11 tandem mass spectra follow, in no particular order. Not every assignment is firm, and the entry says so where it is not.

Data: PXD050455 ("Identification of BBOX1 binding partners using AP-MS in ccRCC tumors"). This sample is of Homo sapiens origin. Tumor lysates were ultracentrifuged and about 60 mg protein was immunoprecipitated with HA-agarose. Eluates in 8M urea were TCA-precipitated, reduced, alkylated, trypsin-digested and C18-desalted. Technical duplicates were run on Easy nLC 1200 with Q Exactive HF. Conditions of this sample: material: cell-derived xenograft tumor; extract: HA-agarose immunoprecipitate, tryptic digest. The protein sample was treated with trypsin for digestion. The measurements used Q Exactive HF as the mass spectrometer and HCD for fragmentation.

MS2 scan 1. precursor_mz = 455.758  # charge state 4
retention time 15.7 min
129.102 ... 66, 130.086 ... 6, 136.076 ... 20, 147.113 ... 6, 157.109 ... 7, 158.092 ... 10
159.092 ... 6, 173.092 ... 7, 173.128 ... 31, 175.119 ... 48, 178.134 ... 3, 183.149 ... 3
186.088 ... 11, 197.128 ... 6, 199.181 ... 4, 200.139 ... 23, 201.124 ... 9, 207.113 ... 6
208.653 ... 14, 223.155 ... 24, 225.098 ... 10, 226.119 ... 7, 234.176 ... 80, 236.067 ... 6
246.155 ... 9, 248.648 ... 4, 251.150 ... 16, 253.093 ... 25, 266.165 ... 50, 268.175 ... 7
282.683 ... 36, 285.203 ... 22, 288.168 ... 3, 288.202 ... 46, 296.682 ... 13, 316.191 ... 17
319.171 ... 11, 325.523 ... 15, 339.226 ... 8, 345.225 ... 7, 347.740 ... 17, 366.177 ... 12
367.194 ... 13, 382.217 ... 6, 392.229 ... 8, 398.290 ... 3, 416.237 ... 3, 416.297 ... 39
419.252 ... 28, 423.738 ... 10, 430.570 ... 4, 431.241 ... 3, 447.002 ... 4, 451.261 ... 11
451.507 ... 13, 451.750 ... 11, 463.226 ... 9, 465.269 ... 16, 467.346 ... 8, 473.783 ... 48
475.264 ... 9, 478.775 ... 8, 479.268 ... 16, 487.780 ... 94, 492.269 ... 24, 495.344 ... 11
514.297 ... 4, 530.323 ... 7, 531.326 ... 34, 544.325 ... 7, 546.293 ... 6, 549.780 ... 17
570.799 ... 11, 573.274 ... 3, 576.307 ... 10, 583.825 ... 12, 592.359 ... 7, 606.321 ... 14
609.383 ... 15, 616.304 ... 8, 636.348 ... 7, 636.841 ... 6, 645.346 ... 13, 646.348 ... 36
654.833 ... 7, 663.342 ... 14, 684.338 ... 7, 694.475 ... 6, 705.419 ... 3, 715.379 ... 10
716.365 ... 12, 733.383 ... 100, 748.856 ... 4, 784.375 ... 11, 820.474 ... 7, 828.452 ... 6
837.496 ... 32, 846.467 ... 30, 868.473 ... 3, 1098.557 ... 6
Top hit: none found

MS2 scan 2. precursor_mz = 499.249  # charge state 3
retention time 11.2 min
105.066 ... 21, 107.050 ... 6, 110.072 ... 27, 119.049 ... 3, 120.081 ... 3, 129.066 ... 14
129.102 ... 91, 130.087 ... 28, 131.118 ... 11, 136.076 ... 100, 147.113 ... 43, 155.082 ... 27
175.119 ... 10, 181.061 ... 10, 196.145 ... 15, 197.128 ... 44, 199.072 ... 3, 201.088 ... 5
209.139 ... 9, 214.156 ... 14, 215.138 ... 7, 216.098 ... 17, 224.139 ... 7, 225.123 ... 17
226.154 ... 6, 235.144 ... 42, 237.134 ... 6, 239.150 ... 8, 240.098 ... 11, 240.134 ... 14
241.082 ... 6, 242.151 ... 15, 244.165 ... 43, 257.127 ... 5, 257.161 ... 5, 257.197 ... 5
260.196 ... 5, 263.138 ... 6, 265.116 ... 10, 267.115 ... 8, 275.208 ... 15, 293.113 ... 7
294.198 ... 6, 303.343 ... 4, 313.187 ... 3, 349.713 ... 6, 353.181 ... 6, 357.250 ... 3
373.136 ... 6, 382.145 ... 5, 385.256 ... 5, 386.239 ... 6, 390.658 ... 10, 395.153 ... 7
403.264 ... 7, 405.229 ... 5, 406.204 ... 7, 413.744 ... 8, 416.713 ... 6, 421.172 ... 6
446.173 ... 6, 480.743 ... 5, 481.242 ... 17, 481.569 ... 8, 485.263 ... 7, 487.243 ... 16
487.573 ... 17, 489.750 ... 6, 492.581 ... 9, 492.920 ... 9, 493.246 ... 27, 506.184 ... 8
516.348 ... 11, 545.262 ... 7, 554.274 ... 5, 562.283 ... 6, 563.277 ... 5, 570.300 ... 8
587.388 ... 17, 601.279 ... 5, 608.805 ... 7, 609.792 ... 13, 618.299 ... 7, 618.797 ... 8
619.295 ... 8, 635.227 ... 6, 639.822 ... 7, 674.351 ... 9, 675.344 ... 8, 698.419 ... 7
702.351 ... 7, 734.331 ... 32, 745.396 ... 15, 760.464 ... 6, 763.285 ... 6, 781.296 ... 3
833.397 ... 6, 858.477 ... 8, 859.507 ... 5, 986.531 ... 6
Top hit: QLEEEQQALQKK with an aluminium ion in place of three protons (+23.958 Da) (unlocalised)
Probability correct: 90%
Protein: Tropomyosin beta chain (TPM2, P07951)
Fragment annotation: 129.102 = y1-H2O+; 147.113 = y1+; 130.087 = y1-NH3+; 493.246 = precursor-H2O+++; 225.123 = b2-NH3+; 587.388 = y5+; 275.208 = y2+; 242.151 = b2+; 214.156 = a2+; 516.348 = y4+; 413.744 = y7-NH3++; 675.344 = y11-H2O++; 506.184 = b4-H2O+; 619.295 = y10-H2O++ M+1; 618.797 = y10-H2O++; 224.139 = b2-H2O+; 403.264 = y3+; 698.419 = y6-NH3+; 635.227 = b5-H2O+; 763.285 = b6-H2O+; 386.239 = y3-NH3+; 349.713 = y6-NH3++; 294.198 = y5++; 353.181 = b3-H2O+; 563.277 = y9++; 554.274 = y9-H2O++; 257.197 = y2-H2O+; 385.256 = y3-H2O+; 781.296 = b6+; 313.187 = QAL internal

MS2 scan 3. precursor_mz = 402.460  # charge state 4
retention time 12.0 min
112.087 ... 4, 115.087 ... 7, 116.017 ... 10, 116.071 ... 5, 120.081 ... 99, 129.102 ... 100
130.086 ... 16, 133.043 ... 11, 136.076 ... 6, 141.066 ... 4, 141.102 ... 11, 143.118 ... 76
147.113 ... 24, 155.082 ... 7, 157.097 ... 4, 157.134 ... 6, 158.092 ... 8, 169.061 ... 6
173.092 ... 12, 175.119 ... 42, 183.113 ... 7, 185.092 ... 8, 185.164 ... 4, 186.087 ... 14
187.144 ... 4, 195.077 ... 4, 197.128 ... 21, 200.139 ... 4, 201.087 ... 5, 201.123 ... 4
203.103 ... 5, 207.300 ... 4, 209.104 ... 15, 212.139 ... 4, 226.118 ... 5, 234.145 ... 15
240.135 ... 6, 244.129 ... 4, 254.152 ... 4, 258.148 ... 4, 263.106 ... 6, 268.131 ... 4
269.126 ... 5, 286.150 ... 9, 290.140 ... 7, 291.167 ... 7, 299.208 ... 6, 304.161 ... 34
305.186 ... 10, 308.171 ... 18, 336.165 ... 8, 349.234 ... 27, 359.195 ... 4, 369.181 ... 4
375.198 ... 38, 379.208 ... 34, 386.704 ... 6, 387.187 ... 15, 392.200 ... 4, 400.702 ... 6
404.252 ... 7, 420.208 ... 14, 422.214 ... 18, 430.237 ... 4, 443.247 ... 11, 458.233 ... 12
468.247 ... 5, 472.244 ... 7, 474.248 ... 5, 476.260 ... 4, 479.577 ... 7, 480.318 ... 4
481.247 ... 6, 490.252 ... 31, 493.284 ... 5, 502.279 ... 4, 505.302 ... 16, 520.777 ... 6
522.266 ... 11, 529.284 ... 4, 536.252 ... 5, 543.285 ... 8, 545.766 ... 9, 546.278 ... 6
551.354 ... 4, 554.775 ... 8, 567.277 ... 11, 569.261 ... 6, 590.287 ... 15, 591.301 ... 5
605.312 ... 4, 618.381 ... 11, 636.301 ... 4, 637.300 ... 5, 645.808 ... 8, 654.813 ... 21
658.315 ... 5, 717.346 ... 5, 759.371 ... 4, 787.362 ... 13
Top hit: [Carbamidomethyl]-LKEAETRAEFAER
Probability correct: 60%
Other possibilities: LK[Carbamidomethyl]EAETRAEFAER 25%
Too few site-determining ions to place the modification firmly.
Fragment annotation (best match): 120.081 = imm. F; 143.118 = a1+; 175.119 = y1+; 375.198 = y3+; 304.161 = y2+; 490.252 = y8++; 654.813 = y11++; 590.287 = y10++; 458.233 = AETR internal; 522.266 = y4+; 443.247 = b7++; 141.102 = b2-H2O++; 545.766 = y9-H2O++; 286.150 = y2-H2O+; 554.775 = y9++; 543.285 = b9++; 158.092 = y1-NH3+; 645.808 = y11-H2O++; 479.577 = y12+++; 481.247 = y8-H2O++; 299.208 = b2+; 112.087 = imm. R-NH3

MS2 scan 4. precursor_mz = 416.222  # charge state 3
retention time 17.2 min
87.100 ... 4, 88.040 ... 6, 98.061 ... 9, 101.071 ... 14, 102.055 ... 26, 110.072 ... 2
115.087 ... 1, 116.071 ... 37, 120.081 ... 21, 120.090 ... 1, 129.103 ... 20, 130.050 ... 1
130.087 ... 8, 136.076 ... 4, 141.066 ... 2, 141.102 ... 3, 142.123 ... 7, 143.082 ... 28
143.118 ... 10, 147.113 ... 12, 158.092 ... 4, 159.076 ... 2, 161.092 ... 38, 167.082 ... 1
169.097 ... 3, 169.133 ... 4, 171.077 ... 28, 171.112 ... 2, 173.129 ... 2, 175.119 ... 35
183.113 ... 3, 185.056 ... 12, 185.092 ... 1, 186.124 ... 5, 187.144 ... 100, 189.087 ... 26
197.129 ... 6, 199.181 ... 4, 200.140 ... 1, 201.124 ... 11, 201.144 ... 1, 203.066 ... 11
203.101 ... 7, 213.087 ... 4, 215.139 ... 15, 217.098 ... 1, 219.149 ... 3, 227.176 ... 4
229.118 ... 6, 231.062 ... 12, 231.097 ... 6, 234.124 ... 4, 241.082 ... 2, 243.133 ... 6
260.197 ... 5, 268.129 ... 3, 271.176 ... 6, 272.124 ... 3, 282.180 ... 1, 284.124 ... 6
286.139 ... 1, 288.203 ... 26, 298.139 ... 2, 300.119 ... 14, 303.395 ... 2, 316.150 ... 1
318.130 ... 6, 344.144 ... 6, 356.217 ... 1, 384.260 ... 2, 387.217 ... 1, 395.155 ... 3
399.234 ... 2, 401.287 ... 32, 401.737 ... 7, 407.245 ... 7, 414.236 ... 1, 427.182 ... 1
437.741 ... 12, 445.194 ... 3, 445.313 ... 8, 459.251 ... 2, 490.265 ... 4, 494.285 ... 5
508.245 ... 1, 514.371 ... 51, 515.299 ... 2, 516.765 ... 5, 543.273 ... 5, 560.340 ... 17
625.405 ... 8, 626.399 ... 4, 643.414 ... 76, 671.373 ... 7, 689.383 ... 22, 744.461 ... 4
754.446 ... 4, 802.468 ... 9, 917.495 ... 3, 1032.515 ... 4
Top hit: TIDDLEDK[Carbamidomethyl]LK
Probability correct: 75%
Fragment annotation: 187.144 = a2+; 102.055 = imm. E; 689.383 = y5+; 129.103 = y1-H2O+; 560.340 = y4+; 215.139 = b2+; 147.113 = y1+; 802.468 = y6+; 130.087 = y1-NH3+; 445.313 = y3+; 671.373 = y5-H2O+; 401.737 = y6++; 197.129 = b2-H2O+; 344.144 = IDD internal; 88.040 = imm. D; 516.765 = y8++; 260.197 = y2+; 1032.515 = y8+; 917.495 = y7+; 445.194 = b4+; 459.251 = y7++; 414.236 = DK[Carbamidomethyl]L internal; 427.182 = b4-H2O+

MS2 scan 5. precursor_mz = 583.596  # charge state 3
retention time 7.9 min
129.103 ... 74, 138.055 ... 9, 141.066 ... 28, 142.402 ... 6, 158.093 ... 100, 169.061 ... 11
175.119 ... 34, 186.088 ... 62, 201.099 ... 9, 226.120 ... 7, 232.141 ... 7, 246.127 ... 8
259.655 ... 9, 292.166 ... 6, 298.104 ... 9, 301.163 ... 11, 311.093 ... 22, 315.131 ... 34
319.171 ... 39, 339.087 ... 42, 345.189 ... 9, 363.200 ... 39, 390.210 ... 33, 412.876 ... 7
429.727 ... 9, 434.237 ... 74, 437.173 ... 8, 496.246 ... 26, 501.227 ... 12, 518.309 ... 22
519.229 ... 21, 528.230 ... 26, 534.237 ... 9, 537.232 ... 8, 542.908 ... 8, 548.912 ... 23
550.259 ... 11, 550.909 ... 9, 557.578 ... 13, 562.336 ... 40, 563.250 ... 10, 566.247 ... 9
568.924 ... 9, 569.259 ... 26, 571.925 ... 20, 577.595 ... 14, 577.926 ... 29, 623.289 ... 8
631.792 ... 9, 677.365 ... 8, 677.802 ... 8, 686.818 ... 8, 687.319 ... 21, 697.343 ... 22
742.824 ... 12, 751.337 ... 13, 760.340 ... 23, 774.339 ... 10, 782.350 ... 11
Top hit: NAEQYKDQADKASTR with an aluminium ion in place of three protons (+23.958 Da) (unlocalised)
Probability correct: 90%
Protein: Myosin-9 (MYH9, P35579)
Fragment annotation: 158.093 = a2+; 434.237 = y4+; 186.088 = b2+; 339.087 = b3+; 562.336 = y5+; 363.200 = y3+; 315.131 = DQA internal; 175.119 = y1+; 577.926 = precursor-NH3+++; 496.246 = y9++; 697.343 = y12-NH3++; 311.093 = a3+; 577.595 = precursor-H2O+++; 782.350 = y13++; 169.061 = b2-NH3+; 429.727 = y8-H2O++; 345.189 = y3-H2O+; 677.365 = y6+; 437.173 = b7++; 292.166 = YK internal

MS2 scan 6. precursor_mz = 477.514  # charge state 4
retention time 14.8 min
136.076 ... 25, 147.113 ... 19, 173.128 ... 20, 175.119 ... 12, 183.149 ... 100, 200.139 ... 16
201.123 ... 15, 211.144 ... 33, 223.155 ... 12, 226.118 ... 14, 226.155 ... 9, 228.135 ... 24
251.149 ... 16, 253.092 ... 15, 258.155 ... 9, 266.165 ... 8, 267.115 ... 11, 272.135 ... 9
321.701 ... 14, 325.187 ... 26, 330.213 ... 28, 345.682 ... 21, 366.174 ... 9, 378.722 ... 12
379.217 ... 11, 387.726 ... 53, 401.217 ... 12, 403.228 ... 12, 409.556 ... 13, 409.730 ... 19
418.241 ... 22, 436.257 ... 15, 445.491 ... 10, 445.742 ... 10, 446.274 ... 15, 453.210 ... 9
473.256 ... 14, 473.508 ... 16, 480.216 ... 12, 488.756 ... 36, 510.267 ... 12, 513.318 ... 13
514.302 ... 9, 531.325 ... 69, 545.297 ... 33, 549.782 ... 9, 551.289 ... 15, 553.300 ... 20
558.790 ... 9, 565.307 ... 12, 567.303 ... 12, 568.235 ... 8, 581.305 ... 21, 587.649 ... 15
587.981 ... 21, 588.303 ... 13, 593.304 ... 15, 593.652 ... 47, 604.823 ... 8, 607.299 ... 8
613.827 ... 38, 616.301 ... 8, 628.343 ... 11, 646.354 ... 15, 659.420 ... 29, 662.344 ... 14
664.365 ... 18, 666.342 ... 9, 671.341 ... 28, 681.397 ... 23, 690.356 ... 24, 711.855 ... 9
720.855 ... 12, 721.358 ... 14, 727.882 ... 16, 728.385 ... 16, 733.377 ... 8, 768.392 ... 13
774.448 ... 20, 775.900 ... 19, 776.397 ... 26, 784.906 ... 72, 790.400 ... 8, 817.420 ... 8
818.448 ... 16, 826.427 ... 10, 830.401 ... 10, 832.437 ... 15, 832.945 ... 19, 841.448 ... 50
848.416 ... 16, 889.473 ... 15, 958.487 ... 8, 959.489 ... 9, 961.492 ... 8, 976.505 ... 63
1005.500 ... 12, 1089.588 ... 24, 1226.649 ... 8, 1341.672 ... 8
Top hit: no reliable match

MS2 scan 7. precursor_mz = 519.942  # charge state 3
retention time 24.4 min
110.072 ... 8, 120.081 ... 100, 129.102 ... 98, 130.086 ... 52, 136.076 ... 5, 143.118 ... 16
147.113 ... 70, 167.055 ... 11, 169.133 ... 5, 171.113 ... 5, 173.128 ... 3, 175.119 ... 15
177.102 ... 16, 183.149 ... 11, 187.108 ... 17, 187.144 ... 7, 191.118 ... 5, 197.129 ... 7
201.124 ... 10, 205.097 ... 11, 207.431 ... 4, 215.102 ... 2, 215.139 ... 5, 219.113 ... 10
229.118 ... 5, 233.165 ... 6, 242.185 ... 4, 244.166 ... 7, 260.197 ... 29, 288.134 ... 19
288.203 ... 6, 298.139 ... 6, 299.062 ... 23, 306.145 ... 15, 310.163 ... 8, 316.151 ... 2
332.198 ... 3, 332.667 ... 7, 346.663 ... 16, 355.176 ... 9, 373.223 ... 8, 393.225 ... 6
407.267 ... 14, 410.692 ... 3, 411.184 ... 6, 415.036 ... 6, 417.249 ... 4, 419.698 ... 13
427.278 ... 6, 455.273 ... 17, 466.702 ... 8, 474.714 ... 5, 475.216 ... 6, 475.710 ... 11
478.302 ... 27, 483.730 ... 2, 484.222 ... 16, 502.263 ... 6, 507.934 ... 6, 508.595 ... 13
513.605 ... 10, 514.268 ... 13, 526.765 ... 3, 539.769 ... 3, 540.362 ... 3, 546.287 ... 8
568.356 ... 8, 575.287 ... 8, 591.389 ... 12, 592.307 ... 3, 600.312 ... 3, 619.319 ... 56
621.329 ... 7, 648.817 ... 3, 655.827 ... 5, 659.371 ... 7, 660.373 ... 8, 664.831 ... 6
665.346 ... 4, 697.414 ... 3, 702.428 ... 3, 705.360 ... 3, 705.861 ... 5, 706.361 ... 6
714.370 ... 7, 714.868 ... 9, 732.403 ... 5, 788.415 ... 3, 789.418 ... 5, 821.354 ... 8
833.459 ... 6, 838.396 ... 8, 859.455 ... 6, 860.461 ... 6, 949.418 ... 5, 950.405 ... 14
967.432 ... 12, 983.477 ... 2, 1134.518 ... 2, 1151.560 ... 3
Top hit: KVESLQEEIAFLK plus an aluminium ion in place of three protons (+23.958 Da), site not determined
Probability correct: 90%
Protein: Vimentin (VIM, P08670)
Fragment annotation: 120.081 = imm. F; 129.102 = y1-H2O+; 147.113 = y1+; 130.086 = y1-NH3+; 260.197 = y2+; 478.302 = y4+; 484.222 = b8++; 346.663 = b6-NH3++; 407.267 = y3+; 950.405 = b8-NH3+; 514.268 = precursor-NH3+++; 419.698 = b7++; 967.432 = b8+; 591.389 = y5+; 475.710 = b8-NH3++; 201.124 = SL internal; 219.113 = AF internal; 355.176 = b6++; 821.354 = b7-NH3+; 838.396 = b7+; 475.216 = b8-H2O++; 706.361 = b12++; 411.184 = b7-NH3++; 191.118 = AF-CO internal; 949.418 = b8-H2O+; 242.185 = y2-H2O+; 702.428 = y6-H2O+; 1151.560 = b10+; 332.198 = IAF internal; 410.692 = b7-H2O++; 173.128 = SL-CO internal; 1134.518 = b10-NH3+

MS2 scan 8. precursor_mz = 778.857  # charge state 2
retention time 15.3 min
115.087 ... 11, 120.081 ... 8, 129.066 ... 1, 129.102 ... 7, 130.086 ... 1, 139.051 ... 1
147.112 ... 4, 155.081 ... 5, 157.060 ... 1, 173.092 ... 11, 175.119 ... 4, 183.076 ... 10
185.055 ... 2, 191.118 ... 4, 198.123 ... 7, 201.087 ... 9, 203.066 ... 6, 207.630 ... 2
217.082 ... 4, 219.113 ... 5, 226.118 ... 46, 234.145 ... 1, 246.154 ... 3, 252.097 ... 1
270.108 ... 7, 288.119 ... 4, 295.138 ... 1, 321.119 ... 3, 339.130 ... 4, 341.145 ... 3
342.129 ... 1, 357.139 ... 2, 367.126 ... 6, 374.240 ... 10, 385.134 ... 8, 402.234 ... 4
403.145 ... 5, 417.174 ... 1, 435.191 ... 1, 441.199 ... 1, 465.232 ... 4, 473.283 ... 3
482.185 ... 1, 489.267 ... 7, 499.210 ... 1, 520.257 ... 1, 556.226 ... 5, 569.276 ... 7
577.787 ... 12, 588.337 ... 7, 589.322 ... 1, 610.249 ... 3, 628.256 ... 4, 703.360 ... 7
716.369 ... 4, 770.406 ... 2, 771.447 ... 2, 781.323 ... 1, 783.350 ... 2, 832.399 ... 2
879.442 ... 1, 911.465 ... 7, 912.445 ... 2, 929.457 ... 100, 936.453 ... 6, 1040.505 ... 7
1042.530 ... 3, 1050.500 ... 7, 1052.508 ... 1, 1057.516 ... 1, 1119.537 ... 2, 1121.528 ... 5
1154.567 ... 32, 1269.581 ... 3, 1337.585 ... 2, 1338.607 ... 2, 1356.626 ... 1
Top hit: EASDPQPEE[Methyl]ADGGLK
Probability correct: 85%
Matched intensity: 70%
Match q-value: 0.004
Protein: F-actin-capping protein subunit alpha-1 (CAPZA1, P52907)
Fragment annotation: 929.457 = y9+; 226.118 = PQ internal; 1154.567 = y11+; 577.787 = y11++; 173.092 = a2+; 374.240 = y4+; 183.076 = b2-H2O+; 201.087 = b2+; 385.134 = b4-H2O+; 270.108 = b3-H2O+; 198.123 = PQ-CO internal; 129.102 = y1-H2O+; 703.360 = y7+; 489.267 = y5+; 569.276 = y11-NH3++; 203.066 = SD internal; 403.145 = b4+; 556.226 = PEE[Methyl]AD internal; 465.232 = y9++; 288.119 = b3+; 147.112 = y1+; 628.256 = b6+; 610.249 = b6-H2O+; 341.145 = DPQ internal; 832.399 = y8+; 1338.607 = y13-H2O+; 185.055 = SD-H2O internal; 482.185 = b5-H2O+; 130.086 = y1-NH3+; 1356.626 = y13+; 441.199 = PEE[Methyl]A internal; 520.257 = y10-H2O++; 1057.516 = y10+

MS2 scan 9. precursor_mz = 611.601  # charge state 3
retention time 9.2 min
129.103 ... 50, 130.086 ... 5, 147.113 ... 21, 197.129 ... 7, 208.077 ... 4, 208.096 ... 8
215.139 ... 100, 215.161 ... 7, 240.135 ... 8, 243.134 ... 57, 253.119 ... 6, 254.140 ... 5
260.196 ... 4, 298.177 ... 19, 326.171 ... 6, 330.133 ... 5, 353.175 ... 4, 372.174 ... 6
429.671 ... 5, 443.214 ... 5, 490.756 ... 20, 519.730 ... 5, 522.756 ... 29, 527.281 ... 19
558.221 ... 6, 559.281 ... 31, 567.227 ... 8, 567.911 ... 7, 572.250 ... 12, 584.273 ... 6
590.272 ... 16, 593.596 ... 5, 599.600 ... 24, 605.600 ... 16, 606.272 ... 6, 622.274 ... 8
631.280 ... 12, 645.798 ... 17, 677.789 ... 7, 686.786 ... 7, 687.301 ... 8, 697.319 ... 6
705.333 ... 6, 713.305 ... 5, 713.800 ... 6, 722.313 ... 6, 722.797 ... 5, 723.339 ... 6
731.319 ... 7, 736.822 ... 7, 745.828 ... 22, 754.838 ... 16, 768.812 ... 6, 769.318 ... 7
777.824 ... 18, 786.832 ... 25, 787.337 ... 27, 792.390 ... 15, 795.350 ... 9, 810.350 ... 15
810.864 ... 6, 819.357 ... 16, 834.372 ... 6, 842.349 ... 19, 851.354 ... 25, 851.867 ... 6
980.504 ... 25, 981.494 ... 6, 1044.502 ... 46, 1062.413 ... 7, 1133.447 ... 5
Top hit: LEEAEKAADESERGM[Oxidation]K, carrying an aluminium ion in place of three protons (+23.958 Da) at an undetermined site
Probability correct: 90%
Fragment annotation: 215.139 = a2+; 243.134 = b2+; 129.103 = y1-H2O+; 787.337 = y14-NH3++; 786.832 = y14-H2O++; 851.354 = y15-H2O++; 147.113 = y1+; 605.600 = precursor-H2O+++; 590.272 = precursor-CH4SO+++; 631.280 = y11++; 572.250 = b5+; 622.274 = y11-H2O++; 567.227 = y10++; 1062.413 = y9+; 731.319 = y13++; 686.786 = y12-H2O++; 834.372 = y7-H2O+; 723.339 = y6+; 558.221 = y10-H2O++; 705.333 = y6-H2O+; 372.174 = b3+; 722.313 = y13-H2O++; 130.086 = y1-NH3+; 1133.447 = y10+; 722.797 = y13-NH3++; 254.140 = y4++; 443.214 = b4+; 353.175 = y6-H2O++

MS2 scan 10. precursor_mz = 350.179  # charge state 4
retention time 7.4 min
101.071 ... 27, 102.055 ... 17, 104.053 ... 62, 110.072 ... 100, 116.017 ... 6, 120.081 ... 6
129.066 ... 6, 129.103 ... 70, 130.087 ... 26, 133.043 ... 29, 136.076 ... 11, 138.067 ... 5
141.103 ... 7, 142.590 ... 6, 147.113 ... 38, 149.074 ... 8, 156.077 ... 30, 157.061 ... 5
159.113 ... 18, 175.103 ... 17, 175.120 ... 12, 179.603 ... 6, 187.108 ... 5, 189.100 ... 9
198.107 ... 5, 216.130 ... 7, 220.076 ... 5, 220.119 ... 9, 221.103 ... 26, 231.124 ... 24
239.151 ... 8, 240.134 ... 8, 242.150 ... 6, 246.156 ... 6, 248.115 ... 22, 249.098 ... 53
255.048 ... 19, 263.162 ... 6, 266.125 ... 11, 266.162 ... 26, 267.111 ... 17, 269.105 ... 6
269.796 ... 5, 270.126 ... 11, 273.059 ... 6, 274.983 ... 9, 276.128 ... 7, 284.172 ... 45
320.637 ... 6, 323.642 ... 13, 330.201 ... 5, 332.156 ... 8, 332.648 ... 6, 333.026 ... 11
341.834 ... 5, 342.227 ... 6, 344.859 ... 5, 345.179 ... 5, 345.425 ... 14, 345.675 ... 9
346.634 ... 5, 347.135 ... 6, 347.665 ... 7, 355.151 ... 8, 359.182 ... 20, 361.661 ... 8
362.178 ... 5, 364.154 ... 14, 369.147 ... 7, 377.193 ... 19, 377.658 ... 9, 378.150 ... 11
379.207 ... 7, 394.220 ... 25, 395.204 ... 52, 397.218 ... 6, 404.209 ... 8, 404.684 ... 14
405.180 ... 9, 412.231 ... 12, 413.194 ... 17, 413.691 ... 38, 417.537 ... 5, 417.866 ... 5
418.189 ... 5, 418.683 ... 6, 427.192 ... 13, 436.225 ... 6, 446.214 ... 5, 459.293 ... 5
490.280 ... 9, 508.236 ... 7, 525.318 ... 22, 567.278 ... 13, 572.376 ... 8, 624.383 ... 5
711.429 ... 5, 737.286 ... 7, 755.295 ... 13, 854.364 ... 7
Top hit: QKHMC[Carbamidomethyl]SVLQHK at M+2
Probability correct: 80%
Other possibilities: Q[Deamidated]KHMC[Carbamidomethyl]SVLQHK at M+1 5%
A deamidated peptide is hard to tell from a heavier isotope of the unmodified one.
Protein: Leucine-rich repeat flightless-interacting protein 2 (LRRFIP2, Q9Y608)
Fragment annotation (best match): 110.072 = imm. H; 129.103 = y1-H2O+; 104.053 = imm. M; 395.204 = y3-NH3+; 284.172 = y2+; 147.113 = y1+; 133.043 = imm. C(cam); 101.071 = a1+; 130.087 = y1-NH3+; 266.162 = y2-H2O+; 394.220 = b3+; 525.318 = y4+; 377.193 = b3-NH3+; 345.425 = precursor-NH3++++; 755.295 = b6-NH3+; 427.192 = b7-H2O++; 412.231 = y3+; 378.150 = b6-NH3++; 377.658 = b6-H2O++; 189.100 = b3-NH3++; 345.675 = precursor-NH3++++ M+1; 239.151 = b2-H2O+; 240.134 = b2-NH3+; 379.207 = LQH internal; 508.236 = b4-NH3+; 854.364 = b7-NH3+; 142.590 = y2++; 436.225 = y7++; 263.162 = y4++; 345.179 = precursor-H2O++++; 198.107 = y3-NH3++; 624.383 = y5+

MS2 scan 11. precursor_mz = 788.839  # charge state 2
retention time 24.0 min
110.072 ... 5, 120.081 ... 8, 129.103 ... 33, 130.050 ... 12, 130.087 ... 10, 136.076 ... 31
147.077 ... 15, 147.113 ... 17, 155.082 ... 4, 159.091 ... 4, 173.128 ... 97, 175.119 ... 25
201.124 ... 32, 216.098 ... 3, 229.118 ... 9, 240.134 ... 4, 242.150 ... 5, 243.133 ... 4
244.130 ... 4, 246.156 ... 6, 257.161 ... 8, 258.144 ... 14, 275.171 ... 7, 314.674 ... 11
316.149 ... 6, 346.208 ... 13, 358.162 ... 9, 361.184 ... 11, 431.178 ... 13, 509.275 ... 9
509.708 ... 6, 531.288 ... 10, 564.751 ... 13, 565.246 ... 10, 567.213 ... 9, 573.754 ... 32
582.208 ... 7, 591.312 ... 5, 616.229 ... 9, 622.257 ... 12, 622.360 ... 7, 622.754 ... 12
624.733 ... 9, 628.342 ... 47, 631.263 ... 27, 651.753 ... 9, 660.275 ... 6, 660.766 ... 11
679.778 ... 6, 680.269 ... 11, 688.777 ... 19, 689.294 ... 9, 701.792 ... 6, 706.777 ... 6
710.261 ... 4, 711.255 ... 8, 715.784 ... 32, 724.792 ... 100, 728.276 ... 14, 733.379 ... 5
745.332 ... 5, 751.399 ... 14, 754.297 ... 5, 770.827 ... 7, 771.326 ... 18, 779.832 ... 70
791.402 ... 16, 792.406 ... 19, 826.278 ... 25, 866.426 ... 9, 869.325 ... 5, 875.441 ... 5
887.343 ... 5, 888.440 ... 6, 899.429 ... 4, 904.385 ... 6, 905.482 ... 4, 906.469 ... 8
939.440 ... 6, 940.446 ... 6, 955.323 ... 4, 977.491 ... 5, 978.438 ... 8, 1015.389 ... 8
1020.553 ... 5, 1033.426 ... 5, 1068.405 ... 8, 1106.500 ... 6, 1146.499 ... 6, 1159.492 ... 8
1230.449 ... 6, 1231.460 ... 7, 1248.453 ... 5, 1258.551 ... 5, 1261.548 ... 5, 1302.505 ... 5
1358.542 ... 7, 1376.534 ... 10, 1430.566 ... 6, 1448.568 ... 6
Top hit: SIDDLEDELYAQK, carrying a calcium ion in place of two protons (+37.947 Da) at an undetermined site
Probability correct: 90%
Protein: Tropomyosin alpha-1 chain (TPM1, P09493)
Fragment annotation: 173.128 = a2+; 779.832 = precursor-H2O++; 129.103 = y1-H2O+; 201.124 = b2+; 573.754 = y9++; 136.076 = imm. Y; 631.263 = y10++; 826.278 = b7+; 688.777 = y11++; 147.113 = y1+; 751.399 = y6+; 258.144 = y2-NH3+; 564.751 = y9-H2O++; 346.208 = y3+; 431.178 = b4+; 622.754 = y10-NH3++; 622.257 = y10-H2O++; 680.269 = y11-NH3++; 565.246 = y9-NH3++; 130.087 = y1-NH3+; 509.275 = y4+; 866.426 = y7+; 229.118 = ID internal; 358.162 = DEL internal; 1068.405 = b9+; 257.161 = y2-H2O+; 711.255 = b6+; 622.360 = y5+; 1358.542 = y11-H2O+; 275.171 = y2+; 1231.460 = b10+; 316.149 = b3+; 679.778 = y11-H2O++; 1146.499 = y9+; 1430.566 = b12+; 1033.426 = y8+; 1302.505 = b11+; 955.323 = b8+; 243.133 = EL internal